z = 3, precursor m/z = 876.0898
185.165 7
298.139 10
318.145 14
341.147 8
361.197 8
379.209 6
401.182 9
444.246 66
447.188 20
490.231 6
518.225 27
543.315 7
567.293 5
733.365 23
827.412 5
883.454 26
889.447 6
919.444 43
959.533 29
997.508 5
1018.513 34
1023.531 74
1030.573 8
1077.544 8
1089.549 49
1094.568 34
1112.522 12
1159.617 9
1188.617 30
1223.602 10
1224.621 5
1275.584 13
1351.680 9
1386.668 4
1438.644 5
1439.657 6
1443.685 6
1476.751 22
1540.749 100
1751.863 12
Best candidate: HIQPQEWVAVYYDNPDQVPAEK (99%)
PTMs: none
Mass error: -0.9 ppm
Backbone bonds with an ion: 11 of 21
Protein: DNA gyrase inhibitor (sbmC, A0A7H8UGF6)
Location: 41-62
Species: Enterobacter cloacae
Residues the ladder does not order: H1-Q3, P4-E6, D13-N14, P15-Q17, P19-K22
Peak assignments: 298.14 [int. PAE], 341.15 [int. PDQ], 361.20 [b3-H2O], 379.21 [b3], 444.25 [y4], 543.32 [y5], 733.37 [b6], 883.45 [y8], 919.44 [b7], 1018.51 [b8], 1089.55 [b9], 1112.52 [y10], 1188.62 [b10], 1275.58 [y11], 1351.68 [b11], 1438.64 [y12], 1439.66 [y12 13C]

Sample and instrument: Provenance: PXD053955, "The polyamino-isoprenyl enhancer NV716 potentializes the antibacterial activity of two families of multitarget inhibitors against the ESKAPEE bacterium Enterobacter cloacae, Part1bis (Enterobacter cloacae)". This sample is of Enterobacter cloacae origin. Sample details: strain: ATCC 23355; material: cell lysate; extract: streptavidin enrichment of click-labelled proteins. Digestion was done with trypsin. MS instrument: Q Exactive Plus. Multiply charged fragments may be listed at their singly charged m/z, since the data were charge-deconvoluted.